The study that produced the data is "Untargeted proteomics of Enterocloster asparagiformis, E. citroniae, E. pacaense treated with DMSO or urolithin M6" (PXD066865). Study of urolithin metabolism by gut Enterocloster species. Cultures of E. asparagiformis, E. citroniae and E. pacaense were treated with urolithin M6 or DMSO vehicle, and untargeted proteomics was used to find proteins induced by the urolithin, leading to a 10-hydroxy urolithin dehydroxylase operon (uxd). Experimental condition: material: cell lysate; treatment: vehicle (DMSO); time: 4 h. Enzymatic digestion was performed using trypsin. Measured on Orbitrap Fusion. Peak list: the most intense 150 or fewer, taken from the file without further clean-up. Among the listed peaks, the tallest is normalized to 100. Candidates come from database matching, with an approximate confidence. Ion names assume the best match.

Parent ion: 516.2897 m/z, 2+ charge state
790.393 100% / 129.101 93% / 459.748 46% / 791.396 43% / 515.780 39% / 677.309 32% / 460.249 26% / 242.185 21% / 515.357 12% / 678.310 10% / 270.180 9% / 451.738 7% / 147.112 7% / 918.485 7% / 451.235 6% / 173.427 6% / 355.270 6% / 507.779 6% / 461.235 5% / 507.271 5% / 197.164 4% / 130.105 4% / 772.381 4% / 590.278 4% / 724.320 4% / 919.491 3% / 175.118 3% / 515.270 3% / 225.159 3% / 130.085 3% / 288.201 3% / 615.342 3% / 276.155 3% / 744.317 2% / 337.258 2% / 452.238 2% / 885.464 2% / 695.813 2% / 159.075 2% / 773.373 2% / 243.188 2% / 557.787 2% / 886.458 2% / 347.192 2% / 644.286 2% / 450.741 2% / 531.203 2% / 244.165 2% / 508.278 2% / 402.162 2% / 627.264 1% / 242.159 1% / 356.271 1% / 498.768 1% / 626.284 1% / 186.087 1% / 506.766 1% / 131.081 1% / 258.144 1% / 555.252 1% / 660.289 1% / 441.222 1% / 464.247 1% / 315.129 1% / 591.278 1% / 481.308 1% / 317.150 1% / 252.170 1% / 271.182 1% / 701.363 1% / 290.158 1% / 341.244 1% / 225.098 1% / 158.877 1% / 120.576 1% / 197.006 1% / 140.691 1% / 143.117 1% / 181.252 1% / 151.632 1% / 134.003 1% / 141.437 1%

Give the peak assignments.
147.112 -> y(1); 276.155 -> y(2); 347.192 -> y(3); 461.235 -> y(4); 590.278 -> y(5); 677.309 -> y(6); 790.393 -> y(7); 918.485 -> y(8); 459.748 -> y(8)^2; 242.185 -> b(2); 355.270 -> b(3); 885.464 -> b(8); 129.101 -> y(1)-H2O; 130.085 -> y(1)-NH3; 258.144 -> y(2)-H2O; 660.289 -> y(6)-NH3; 772.381 -> y(7)-H2O; 773.373 -> y(7)-NH3; 450.741 -> y(8)-H2O^2; 451.235 -> y(8)-NH3^2; 225.159 -> b(2)-NH3; 337.258 -> b(3)-H2O; 507.779 -> prec-NH3^2; 186.087 -> NA internal; 315.129 -> ENA internal; 402.162 -> SENA internal; 130.105 -> y(1)-H2O 13C; 243.188 -> b(2) 13C; 356.271 -> b(3) 13C; 451.738 -> y(8)-NH3^2 13C; 452.238 -> y(8)-NH3^2 13C2; 460.249 -> y(8)^2 13C; 508.278 -> prec-NH3^2 13C; 591.278 -> y(5) 13C; 678.310 -> y(6) 13C; 791.396 -> y(7) 13C; 919.491 -> y(8) 13C

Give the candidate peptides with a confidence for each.
IKLSENAEK
Reliability: 0.99